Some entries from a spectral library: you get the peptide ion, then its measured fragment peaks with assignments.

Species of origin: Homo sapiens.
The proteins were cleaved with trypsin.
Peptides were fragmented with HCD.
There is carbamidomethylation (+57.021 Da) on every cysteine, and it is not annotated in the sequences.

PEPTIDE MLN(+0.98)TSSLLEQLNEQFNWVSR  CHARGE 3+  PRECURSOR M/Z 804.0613
120.081 = 18 imm(F)
129.066 = 16
130.065 = 4
147.076 = 7
159.092 = 16 imm(W)
172.115 = 29
175.119 = 30 y1
183.113 = 4 internal SL-H2O
189.087 = 5 internal TS
197.129 = 6
201.124 = 5 internal SL
214.154 = 7 internal QL-CO
215.139 = 5 internal LE-CO
216.097 = 6 internal NE-CO
217.081 = 12 internal N(+0.98)T
217.137 = 98 a2
226.084 = 7 internal NE-H2O
227.176 = 5 internal LL
228.134 = 11 internal LN
229.119 = 4 internal LN(+0.98)
240.098 = 28 internal EQ-H2O
242.151 = 6 internal QL
243.133 = 15 internal LE
244.092 = 11 internal NE
245.130 = 25 b2
258.108 = 23 internal EQ
262.118 = 5 internal FN
262.151 = 60 y2
270.145 = 9
286.103 = 6
312.156 = 5 internal LN(+0.98)T-H2O
314.153 = 5
314.206 = 4 internal SLL
330.167 = 5 internal LN(+0.98)T
339.166 = 5 internal LNE-H2O
353.182 = 8 internal LEQ-H2O
355.121 = 8
357.176 = 6 internal LNE
360.159 = 20 b3
361.219 = 44 y3
371.193 = 19 internal LEQ
372.153 = 6 internal NEQ
373.136 = 10
448.199 = 5 internal FNW
450.198 = 8
459.733 = 7 y7-H2O²⁺
461.207 = 11 b4
468.207 = 13
484.285 = 8
485.233 = 6 internal EQLN
486.219 = 15
504.237 = 7
547.298 = 37 y4
548.316 = 7
579.245 = 4
581.285 = 6
596.270 = 5
599.292 = 8
614.282 = 4
617.313 = 12
635.268 = 11 b6
644.308 = 7 y5-NH3
661.341 = 60 y5
693.333 = 5
701.850 = 4 y11-H2O²⁺
702.340 = 6 y11-NH3²⁺
712.334 = 13
728.355 = 5
730.343 = 24 b7-H2O
746.354 = 5
748.355 = 24 b7
791.381 = 5 y6-NH3
808.409 = 87 y6
818.400 = 4
843.430 = 8 b8-H2O
861.438 = 15 b8
918.449 = 6 y7-H2O
919.441 = 15 y7-NH3
936.468 = 66 y7
946.457 = 4
969.472 = 4
990.472 = 8 b9
1047.500 = 14 y8-H2O
1065.512 = 48 y8
1075.501 = 5
1100.542 = 5
1118.541 = 8 b10
1144.518 = 5
1145.507 = 7
1161.550 = 5 y9-H2O
1162.527 = 21 y9-NH3
1179.554 = 100 y9
1190.530 = 10
1275.611 = 10 y10-NH3
1292.636 = 33 y10
1303.606 = 5
1403.669 = 9 y11-NH3
1420.689 = 11 y11
1532.705 = 7 y12-NH3
1549.747 = 11 y12
Estimated confidence: 99%

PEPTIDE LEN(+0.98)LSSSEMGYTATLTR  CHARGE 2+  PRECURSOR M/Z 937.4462
110.072 = 9
126.054 = 9
129.102 = 11
136.076 = 14 imm(Y)
138.055 = 10
148.406 = 7
175.119 = 14 y1
187.143 = 10
201.124 = 29 internal LS
204.087 = 10
215.139 = 33 a2
238.818 = 6
243.134 = 32 b2
245.077 = 17 internal EN(+0.98)
262.858 = 7
270.147 = 8
298.141 = 7
330.168 = 9 a3
340.151 = 11 b3-H2O
358.160 = 100 b3
389.252 = 13 y3
400.173 = 13
443.251 = 14
445.191 = 9 internal EN(+0.98)LS
490.299 = 17 y4
561.335 = 17 y5
645.313 = 8 b6
662.382 = 32 y6
715.851 = 11
825.443 = 17 y7
873.416 = 53
882.469 = 81 y8
915.940 = 10
918.430 = 11
919.447 = 10
920.436 = 17
928.951 = 11
1013.513 = 77 y9
1142.547 = 45 y10
1229.585 = 71 y11
1270.508 = 8
1316.614 = 80 y12
1385.627 = 11 y13-H2O
1403.651 = 88 y13
1516.720 = 10 y14
1631.766 = 12 y15
1632.745 = 15
Estimated confidence: 99%

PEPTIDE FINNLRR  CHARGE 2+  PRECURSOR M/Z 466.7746
112.087 = 12 imm(R-NH3)
113.602 = 1
116.070 = 2
120.070 = 3
120.081 = 100 imm(F)
120.092 = 2
157.108 = 2 y1-H2O
158.092 = 3 y1-NH3
166.115 = 1
175.119 = 46 y1
175.139 = 2
181.573 = 1
184.072 = 1
199.928 = 1
219.224 = 1
228.134 = 3 internal IN
229.094 = 3 internal NN
233.165 = 71 a2
261.160 = 10 b2
271.165 = 2 y4-NH3²⁺
311.158 = 1
314.194 = 4 y2-NH3
325.153 = 1
328.186 = 5 y5-NH3²⁺
328.680 = 2
331.220 = 2 y2
336.699 = 7 y5²⁺
342.177 = 3 internal INN
375.201 = 3 b3
384.727 = 2 y6-NH3²⁺
393.241 = 18 y6²⁺
398.232 = 1
398.723 = 2
427.274 = 3 y3-NH3
444.302 = 2 y3
449.256 = 4
449.752 = 3
457.768 = 3 precursor-H2O²⁺
458.264 = 9 precursor-NH3²⁺
481.258 = 1
489.246 = 3 b4
498.278 = 6 internal NNLR
499.270 = 2
516.287 = 6
524.291 = 2
541.321 = 11 y4-NH3
558.344 = 2 y4
577.320 = 2
578.316 = 2
594.344 = 2
596.333 = 1
611.358 = 3
612.357 = 11
613.351 = 3
621.316 = 2
629.372 = 2
630.372 = 6
638.336 = 10
655.362 = 68 y5-NH3
666.336 = 5
667.327 = 1
672.391 = 19 y5
725.441 = 2
730.438 = 4 a6
743.455 = 2
751.423 = 3
758.437 = 9 b6
759.425 = 4
768.448 = 17 y6-NH3
776.441 = 16
779.419 = 1
785.476 = 2 y6
786.461 = 1
796.445 = 2
Estimated confidence: 99%

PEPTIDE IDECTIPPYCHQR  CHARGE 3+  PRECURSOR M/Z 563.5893
110.072 = 4 imm(H)
115.087 = 3
120.081 = 3
129.066 = 5
129.103 = 9
133.043 = 8 imm(C(cam))
136.076 = 7 imm(Y)
137.478 = 2
153.066 = 3
171.077 = 3
175.119 = 11 y1
181.060 = 3
183.113 = 8
187.144 = 7
199.071 = 3
201.124 = 13 a2
217.082 = 5 internal DE-CO
229.119 = 20 b2
233.130 = 4
244.075 = 11 internal CT-H2O
245.077 = 17 internal DE
253.093 = 5
262.087 = 6 internal CT
264.100 = 3
272.071 = 5 internal EC-H2O
282.110 = 4
290.082 = 4 internal EC
303.178 = 3 y2
314.098 = 5
330.167 = 2 a3
355.109 = 4
357.164 = 4
358.164 = 7 b3
373.118 = 6 internal ECT-H2O
382.167 = 4 y5²⁺
391.129 = 4 internal ECT
397.136 = 15
405.110 = 7 internal DEC
412.167 = 2
415.147 = 7
430.696 = 34 y6²⁺
434.230 = 2
440.239 = 6 y3
470.707 = 4 y7-NH3²⁺
479.221 = 87 y7²⁺
488.148 = 7
506.161 = 4
510.224 = 3
526.203 = 2
600.269 = 15 y4
600.374 = 4
601.247 = 4
698.835 = 2
707.337 = 6
737.387 = 6
763.328 = 13 y5
783.328 = 2 internal PPYCHQ
800.349 = 3
801.333 = 4
843.349 = 4 y6-NH3
860.385 = 46 y6
862.435 = 3
870.505 = 2
871.532 = 4
872.532 = 7
940.407 = 8 y7-NH3
957.435 = 100 y7
1070.526 = 5 y8
1171.574 = 4 y9
1391.403 = 2
1701.335 = 2
Estimated confidence: 99%